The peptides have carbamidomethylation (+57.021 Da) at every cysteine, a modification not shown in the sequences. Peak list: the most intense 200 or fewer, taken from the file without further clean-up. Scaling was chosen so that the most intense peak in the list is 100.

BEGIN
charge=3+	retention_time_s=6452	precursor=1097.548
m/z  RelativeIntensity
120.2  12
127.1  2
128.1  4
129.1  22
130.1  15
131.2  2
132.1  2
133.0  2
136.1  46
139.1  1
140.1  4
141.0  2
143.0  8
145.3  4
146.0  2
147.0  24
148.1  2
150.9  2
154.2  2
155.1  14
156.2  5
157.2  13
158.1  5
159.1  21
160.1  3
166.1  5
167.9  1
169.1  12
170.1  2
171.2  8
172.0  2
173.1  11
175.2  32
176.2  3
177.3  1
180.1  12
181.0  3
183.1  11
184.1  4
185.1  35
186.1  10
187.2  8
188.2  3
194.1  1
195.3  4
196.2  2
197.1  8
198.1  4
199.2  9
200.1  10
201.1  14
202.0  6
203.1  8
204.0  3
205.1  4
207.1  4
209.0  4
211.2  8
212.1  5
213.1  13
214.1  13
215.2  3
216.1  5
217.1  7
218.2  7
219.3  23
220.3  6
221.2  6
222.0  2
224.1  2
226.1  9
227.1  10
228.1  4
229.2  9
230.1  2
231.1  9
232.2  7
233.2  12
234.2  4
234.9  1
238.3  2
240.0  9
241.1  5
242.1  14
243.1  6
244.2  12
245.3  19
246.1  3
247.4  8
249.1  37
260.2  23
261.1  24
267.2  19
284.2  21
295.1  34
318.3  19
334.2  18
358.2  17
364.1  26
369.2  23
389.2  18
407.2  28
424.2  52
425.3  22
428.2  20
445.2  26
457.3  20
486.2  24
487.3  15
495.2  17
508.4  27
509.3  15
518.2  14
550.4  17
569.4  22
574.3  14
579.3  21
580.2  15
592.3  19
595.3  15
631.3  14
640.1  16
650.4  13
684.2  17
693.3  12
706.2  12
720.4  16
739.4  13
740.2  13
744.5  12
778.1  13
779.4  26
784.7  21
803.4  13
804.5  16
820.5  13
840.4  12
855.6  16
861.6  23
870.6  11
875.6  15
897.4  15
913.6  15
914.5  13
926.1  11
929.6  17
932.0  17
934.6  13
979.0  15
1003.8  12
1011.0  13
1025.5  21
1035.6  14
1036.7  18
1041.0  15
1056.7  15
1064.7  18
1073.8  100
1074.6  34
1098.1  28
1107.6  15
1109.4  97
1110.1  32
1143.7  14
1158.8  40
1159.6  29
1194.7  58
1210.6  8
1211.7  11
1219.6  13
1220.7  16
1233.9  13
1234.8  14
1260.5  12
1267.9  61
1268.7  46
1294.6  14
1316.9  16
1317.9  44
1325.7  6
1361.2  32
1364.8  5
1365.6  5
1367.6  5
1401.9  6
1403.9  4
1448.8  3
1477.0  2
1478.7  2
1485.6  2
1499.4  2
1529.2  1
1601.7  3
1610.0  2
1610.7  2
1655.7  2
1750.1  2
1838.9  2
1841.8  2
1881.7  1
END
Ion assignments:
- immonium F, 120.2
- y1-H2O, 129.1
- immonium Y, 136.1
- y1, 147.0
- y2-H2O, 242.1
- a2, 249.1
- y2, 260.2
- y3-H2O, 389.2
- y3, 407.2
- b3, 424.2
- y4, 508.4
- y5, 579.3
- y6, 650.4
- b6-H2O, 739.4
- y7, 779.4
- b16-H2O^2, 855.6
- y16^2, 875.6
- y17^2, 932.0
- b19^2, 1035.6
- y20^2, 1073.8
- y21^2, 1109.4
- y22^2, 1158.8
- y24^2, 1267.9
- y26^2, 1361.2
- y13, 1448.8
Rank 1: YLM[Oxidation]FSVFAVAPGELGEDRADVIDEAATFLK (confidence 0.99)
Modified residues: oxidation on M3 | Molecular formula: C150H228N34O47S | Matched intensity: 28% | Backbone bonds with an ion: 17 of 29 | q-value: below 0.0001 | Taxon: Mycolicibacterium smegmatis | Observed mass: 3289.622 Da

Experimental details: Organism(s): Mycolicibacterium smegmatis. Sample conditions: material: whole cells; medium: Middlebrook 7H9; time: mid-exponential phase (OD600 0.8); genotype: nagA deletion mutant. Peptides were generated by digestion with trypsin. The spectra were recorded on Orbitrap Fusion. Fragment masses are of low resolution, good to about 0.5 m/z.